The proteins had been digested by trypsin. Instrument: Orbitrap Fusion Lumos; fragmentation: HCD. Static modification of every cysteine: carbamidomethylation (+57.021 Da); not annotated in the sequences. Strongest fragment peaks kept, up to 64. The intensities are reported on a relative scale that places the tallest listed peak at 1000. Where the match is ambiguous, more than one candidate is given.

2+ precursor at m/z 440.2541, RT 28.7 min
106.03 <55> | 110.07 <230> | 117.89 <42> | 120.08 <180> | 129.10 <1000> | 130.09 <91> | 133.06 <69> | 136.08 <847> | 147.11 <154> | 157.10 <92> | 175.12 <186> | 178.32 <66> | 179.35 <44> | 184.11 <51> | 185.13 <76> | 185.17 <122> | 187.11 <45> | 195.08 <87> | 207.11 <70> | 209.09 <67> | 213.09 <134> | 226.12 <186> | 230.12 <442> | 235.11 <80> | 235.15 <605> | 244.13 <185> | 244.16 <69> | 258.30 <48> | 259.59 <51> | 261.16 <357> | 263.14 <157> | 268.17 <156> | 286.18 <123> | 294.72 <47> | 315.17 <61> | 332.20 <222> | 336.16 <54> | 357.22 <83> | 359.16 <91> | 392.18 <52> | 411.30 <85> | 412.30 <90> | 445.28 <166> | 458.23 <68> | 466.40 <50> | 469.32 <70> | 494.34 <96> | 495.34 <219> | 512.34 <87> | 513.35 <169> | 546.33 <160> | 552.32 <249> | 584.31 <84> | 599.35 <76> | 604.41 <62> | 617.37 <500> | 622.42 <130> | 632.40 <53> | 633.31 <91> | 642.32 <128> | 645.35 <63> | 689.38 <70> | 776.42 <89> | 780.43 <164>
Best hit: VYATLANK
Confidence: 0.99
Modified residues: none; Matched intensity: 53%; Bonds covered: 7 of 7; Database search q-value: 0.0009; Measured neutral mass: 878.494 Da; Residues whose order the peaks leave open: none
Peak identities:
106.03 <55> [?] | 110.07 <230> [?] | 117.89 <42> [?] | 120.08 <180> [?] | 129.10 <1000> [y1-H2O] | 130.09 <91> [y1-NH3] | 133.06 <69> [?] | 136.08 <847> [immonium Y] | 147.11 <154> [y1] | 157.10 <92> [?] | 175.12 <186> [?] | 178.32 <66> [?] | 179.35 <44> [?] | 184.11 <51> [?] | 185.13 <76> [?] | 185.17 <122> [?] | 187.11 <45> [?] | 195.08 <87> [?] | 207.11 <70> [?] | 209.09 <67> [?] | 213.09 <134> [?] | 226.12 <186> [?] | 230.12 <442> [?] | 235.11 <80> [?] | 235.15 <605> [a2] | 244.13 <185> [y2-NH3] | 244.16 <69> [?] | 258.30 <48> [?] | 259.59 <51> [?] | 261.16 <357> [y2] | 263.14 <157> [b2] | 268.17 <156> [int ATL-H2O] | 286.18 <123> [int ATL] | 294.72 <47> [?] | 315.17 <61> [y3-NH3] | 332.20 <222> [y3] | 336.16 <54> [int YAT] | 357.22 <83> [int ATLA] | 359.16 <91> [?] | 392.18 <52> [?] | 411.30 <85> [?] | 412.30 <90> [?] | 445.28 <166> [y4] | 458.23 <68> [?] | 466.40 <50> [?] | 469.32 <70> [?] | 494.34 <96> [?] | 495.34 <219> [?] | 512.34 <87> [?] | 513.35 <169> [?] | 546.33 <160> [y5] | 552.32 <249> [?] | 584.31 <84> [?] | 599.35 <76> [y6-H2O] | 604.41 <62> [?] | 617.37 <500> [y6] | 622.42 <130> [?] | 632.40 <53> [?] | 633.31 <91> [?] | 642.32 <128> [?] | 645.35 <63> [?] | 689.38 <70> [?] | 776.42 <89> [?] | 780.43 <164> [y7]